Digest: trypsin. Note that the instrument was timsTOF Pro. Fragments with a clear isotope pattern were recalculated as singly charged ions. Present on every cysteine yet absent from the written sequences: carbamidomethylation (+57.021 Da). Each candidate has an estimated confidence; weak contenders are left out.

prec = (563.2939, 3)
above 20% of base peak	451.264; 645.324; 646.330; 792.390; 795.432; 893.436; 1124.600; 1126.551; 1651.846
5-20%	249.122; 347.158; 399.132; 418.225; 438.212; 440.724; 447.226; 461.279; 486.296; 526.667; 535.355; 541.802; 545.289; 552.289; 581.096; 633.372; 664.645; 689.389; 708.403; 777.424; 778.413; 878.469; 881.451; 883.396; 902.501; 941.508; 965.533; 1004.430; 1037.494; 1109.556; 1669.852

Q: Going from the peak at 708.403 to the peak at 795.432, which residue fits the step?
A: It works out to 87.029, which fits serine (S) (residue mass 87.032).

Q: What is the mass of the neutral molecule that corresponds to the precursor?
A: Take the m/z, subtract 1.00728, multiply what remains by 3, and you get 1686.860 Da.

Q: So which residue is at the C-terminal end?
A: Lysine, K.

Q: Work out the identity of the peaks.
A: 249.122 [int. TF] | 438.212 [y7-H2O++] | 447.226 [y7++] | 451.264 [b4] | 633.372 [b6-H2O] | 645.324 [y5] | 646.330 [b12++] | 708.403 [b7] | 777.424 [b8-H2O] | 792.390 [y6] | 795.432 [b8] | 878.469 [b9-H2O] | 893.436 [y7] | 1037.494 [y9]

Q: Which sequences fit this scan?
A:
1) HLVTLSGSTFTFSYK, probability 99%

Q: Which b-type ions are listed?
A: b4, b7, b8 and b12.

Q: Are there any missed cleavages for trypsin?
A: No site was missed.